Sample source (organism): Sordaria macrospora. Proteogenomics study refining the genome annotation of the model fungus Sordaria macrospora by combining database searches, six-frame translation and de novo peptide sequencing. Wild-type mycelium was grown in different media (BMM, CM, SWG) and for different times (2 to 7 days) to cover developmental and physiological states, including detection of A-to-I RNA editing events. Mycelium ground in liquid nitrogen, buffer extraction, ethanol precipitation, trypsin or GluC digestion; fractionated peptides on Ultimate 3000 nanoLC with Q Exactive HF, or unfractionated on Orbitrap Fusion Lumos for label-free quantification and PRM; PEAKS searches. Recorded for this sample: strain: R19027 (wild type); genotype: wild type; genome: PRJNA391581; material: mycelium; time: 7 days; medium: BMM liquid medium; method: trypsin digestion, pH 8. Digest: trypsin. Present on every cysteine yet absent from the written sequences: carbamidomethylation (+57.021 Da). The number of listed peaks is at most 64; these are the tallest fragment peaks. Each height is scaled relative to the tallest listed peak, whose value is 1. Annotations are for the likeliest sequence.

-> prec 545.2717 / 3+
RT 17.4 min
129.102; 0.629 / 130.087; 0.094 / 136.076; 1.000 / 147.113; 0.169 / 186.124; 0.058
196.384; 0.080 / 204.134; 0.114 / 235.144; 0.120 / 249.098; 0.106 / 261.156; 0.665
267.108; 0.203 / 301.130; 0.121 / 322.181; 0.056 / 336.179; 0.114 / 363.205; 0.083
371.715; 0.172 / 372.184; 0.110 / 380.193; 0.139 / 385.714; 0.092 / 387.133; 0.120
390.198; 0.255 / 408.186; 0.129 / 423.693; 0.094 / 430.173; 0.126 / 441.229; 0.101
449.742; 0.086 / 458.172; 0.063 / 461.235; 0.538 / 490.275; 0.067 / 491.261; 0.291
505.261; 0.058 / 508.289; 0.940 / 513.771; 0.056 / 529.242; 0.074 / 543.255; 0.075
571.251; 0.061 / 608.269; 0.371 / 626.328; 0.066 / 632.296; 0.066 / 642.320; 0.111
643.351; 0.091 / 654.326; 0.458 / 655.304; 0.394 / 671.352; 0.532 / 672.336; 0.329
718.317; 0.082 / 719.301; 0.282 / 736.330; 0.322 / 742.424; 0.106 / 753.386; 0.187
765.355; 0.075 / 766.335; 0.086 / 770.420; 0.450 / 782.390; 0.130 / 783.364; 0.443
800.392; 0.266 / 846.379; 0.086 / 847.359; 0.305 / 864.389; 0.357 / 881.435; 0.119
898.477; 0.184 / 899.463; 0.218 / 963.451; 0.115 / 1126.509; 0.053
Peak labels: y1 147.11, y2 204.13, y3 261.16, y4 390.20, y5 461.24, y6 608.27, y7 736.33, y8 864.39, y9 963.45, y11++ 632.30, b4 508.29, b5 671.35, b5++ 336.18, b6 770.42, b6++ 385.71, b7 898.48, b7++ 449.74, b8++ 513.77, y1-H2O 129.10, y1-NH3 130.09, y2-H2O 186.12, y4-H2O 372.18, y7-CH4SO 672.34, y7-H2O 718.32, y7-NH3 719.30, y8-CH4SO 800.39, y8-H2O 846.38, y8-NH3 847.36, y8-H2O++ 423.69, y9-CH4SO 899.46, b4-H2O 490.28, b4-NH3 491.26, b5-NH3 654.33, b6-NH3 753.39, b7-NH3++ 441.23, b8-NH3++ 505.26, a6 742.42, int. EH-H2O 249.10, int. EH 267.11, int. HY 301.13, int. LEH 380.19, int. EHY 430.17, int. EHYV 529.24, int. LEHY 543.26, immonium Y 136.08
Peptide candidates:
1. KLEHYVQQM[+15.9949]AEGGK - almost certain
Mass error: +0.2 ppm
Backbone bonds with an ion: 11 of 13
Species: Sordaria macrospora
Order not fixed by the main ion series: K1-E3